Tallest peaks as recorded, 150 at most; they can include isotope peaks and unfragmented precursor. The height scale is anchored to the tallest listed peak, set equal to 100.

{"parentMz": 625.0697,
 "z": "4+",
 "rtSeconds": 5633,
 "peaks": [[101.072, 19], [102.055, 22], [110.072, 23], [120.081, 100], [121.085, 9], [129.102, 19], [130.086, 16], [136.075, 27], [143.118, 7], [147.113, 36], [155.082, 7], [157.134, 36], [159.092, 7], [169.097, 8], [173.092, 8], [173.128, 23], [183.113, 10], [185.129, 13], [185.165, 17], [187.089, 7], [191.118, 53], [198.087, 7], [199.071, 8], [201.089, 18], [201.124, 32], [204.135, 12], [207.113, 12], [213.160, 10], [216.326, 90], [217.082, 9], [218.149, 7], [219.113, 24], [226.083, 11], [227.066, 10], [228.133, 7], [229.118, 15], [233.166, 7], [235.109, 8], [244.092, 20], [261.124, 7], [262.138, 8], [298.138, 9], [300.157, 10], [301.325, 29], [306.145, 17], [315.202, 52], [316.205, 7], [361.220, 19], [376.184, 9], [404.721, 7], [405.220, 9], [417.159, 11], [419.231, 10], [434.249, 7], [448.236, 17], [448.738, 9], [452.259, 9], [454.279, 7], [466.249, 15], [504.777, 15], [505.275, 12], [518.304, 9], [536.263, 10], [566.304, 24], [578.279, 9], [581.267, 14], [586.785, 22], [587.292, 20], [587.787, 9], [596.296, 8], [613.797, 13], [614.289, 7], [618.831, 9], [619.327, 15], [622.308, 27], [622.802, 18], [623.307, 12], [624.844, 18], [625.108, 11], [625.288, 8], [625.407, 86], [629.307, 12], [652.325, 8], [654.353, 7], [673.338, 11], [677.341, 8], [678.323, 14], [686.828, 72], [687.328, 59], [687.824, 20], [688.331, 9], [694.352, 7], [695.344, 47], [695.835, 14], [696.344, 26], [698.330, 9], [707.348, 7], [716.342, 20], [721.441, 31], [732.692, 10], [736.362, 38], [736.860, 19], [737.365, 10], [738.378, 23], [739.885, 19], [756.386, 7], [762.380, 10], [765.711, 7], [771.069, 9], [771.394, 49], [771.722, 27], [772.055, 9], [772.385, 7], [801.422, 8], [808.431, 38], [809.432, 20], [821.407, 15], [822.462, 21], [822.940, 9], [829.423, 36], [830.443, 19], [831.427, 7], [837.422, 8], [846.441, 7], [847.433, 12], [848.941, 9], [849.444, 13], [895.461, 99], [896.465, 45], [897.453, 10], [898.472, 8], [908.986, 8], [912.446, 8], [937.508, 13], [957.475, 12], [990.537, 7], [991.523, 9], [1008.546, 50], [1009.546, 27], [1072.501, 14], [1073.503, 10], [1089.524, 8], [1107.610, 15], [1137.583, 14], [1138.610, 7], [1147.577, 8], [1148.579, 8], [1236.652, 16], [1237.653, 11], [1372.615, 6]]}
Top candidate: QDVFRSLQDTAEVLSLENHPAK (very strong)
Calculated monoisotopic mass: 2496.2609 Da | Cleavages seen: 16 of 21 | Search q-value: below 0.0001
What each peak is:
120.081  immonium F
895.461  y8
686.828  b12-H2O 2+
687.328  b12-H2O 2+ iso1
315.202  y3
1008.546  y9
695.344  y6
896.465  y8 iso1
736.362  b13-H2O 2+
808.431  y7
829.423  b7-NH3
147.113  y1
201.124  y2-NH3
622.308  b11-H2O 2+
1009.546  y9 iso1
696.344  y6 iso1
566.304  y5
110.072  immonium H
586.785  b10-H2O 2+
102.055  immonium E
244.092  b2
687.824  b12-H2O 2+ iso2
809.432  y7 iso1
587.292  b10-H2O 2+ iso1
716.342  b6-NH3
101.072  a1
736.860  b13-H2O 2+ iso1
129.102  y1-H2O
201.089  internal-AE
622.802  b11-NH3 2+
185.165  internal-VL-CO
448.236  y8 2+
1236.652  y11
130.086  y1-NH3
229.118  internal-EV
1107.610  y10
504.777  y9 2+
1072.501  b9-NH3
695.835  b12 2+
678.323  y6-NH3
629.307  b5-NH3
623.307  b11-NH3 2+ iso1
505.275  y9 2+ iso1
957.475  b8-NH3
417.159  internal-DTAE
226.083  b2-H2O
1237.653  y11 iso1
227.066  b2-NH3
536.263  b9-H2O 2+
737.365  b13-H2O 2+ iso2
1073.503  b9-NH3 iso1
762.380  y14 2+
213.160  internal-VL
300.157  internal-AEV
448.738  y8 2+ iso1
688.331  b12-H2O 2+ iso3
217.082  internal-DT
991.523  y9-NH3
121.085  immonium F iso1
618.831  y11 2+
452.259  y4
677.341  y6-H2O
169.097  internal-PA
1089.524  b9
199.071  internal-DT-H2O
173.092  internal-TA
434.249  y4-H2O
404.721  y7 2+
218.149  y2
316.205  y3 iso1
990.537  y9-H2O
155.082  internal-TA-H2O
654.353  y12 2+
846.441  b7

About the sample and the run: The biological material was derived from Mus musculus. Conditions of this sample: strain: C57BL/10J; extract: SDS lysate, MED FASP LysC and trypsin digest. Digestion was done with trypsin. Peptides were fragmented with HCD and the spectra were recorded on Q Exactive HF.